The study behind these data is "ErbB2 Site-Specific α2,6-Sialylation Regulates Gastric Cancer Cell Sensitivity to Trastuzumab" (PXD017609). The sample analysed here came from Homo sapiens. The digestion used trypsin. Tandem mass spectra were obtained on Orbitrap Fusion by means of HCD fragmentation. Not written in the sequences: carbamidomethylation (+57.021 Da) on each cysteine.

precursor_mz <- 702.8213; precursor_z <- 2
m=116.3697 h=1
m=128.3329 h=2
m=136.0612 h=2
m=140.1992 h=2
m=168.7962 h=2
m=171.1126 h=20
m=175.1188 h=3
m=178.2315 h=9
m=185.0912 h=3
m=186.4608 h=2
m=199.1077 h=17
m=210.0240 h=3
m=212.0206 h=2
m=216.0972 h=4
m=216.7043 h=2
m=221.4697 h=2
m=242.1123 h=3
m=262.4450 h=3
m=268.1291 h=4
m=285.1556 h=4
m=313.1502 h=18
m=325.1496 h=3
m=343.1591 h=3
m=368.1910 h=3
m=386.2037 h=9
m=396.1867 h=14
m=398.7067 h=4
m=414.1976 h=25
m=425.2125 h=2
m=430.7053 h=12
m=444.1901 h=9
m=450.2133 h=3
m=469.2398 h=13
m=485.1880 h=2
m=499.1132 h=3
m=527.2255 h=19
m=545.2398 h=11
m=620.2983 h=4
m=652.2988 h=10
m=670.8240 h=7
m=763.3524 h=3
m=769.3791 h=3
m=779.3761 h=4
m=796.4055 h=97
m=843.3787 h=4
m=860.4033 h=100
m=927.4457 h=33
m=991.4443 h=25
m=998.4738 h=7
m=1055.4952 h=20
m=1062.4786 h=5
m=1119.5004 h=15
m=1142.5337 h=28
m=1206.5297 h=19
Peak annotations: [(175.1188, "y1"), (450.2133, "y3"), (763.3524, "y6"), (860.4033, "y7"), (430.7053, "y7++"), (991.4443, "y8"), (1062.4786, "y9"), (1119.5004, "y10"), (1206.5297, "y11"), (652.2988, "y12++"), (199.1077, "b2"), (343.1591, "b4"), (414.1976, "b5"), (545.2398, "b6"), (796.4055, "y7-CH4SO"), (843.3787, "y7-NH3"), (398.7067, "y7-CH4SO++"), (927.4457, "y8-CH4SO"), (1142.5337, "y11-CH4SO"), (620.2983, "y12-CH4SO++"), (268.1291, "b3-H2O"), (325.1496, "b4-H2O"), (396.1867, "b5-H2O"), (527.2255, "b6-H2O"), (171.1126, "a2"), (386.2037, "a5"), (670.8240, "prec-CH4SO++"), (185.0912, "int PS"), (216.0972, "int SGA"), (242.1123, "int PSG"), (313.1502, "int PSGA"), (444.1901, "int PSGAM")]
Possible peptides:
#1 TPSGAMPNQAQM(+15.99)R (near certain, 99%)
Mods: oxidation on M12 | Theoretical neutral mass: 1403.6286 Da | Mass error: -0.4 ppm | Explained intensity: 85% | Bonds covered: 9 of 12 | Observed mass: 1403.628 Da | Cleavage: one end was not made by the enzyme | Stretches of unproven order: N8-A10, Q11-M12